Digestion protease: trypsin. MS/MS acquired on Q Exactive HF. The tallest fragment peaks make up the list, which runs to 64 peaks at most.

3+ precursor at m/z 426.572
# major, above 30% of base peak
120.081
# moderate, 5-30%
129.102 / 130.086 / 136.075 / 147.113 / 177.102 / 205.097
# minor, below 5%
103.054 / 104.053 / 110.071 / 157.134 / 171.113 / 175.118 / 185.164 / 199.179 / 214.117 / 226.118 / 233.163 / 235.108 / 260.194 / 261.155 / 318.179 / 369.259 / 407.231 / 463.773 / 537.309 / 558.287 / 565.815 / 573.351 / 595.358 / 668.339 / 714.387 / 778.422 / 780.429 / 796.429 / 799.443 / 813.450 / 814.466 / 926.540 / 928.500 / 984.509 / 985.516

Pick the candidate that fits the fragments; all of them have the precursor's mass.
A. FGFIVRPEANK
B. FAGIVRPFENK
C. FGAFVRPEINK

A, i.e. FGFIVRPEANK. Matching the b and y ions to the spectrum gives 11 for A, 3 for B and 5 for C.

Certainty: 0.99
Peak identities:
147.11 → y1 +K
261.16 → y2 +N
558.29 → y5 +PEA
714.39 → y6 +R
813.45 → y7 +V
407.23 → y7++
926.54 → y8 +I
463.77 → y8++
537.31 → y9++ +F
565.82 → y10++ +G
205.10 → b2 +FG
129.10 → y1-H2O
130.09 → y1-NH3
796.43 → y7-NH3
928.50 → b8-H2O
177.10 → a2
318.18 → int. GFI
369.26 → int. IVR
120.08 → F immonium
814.47 → y7 isotope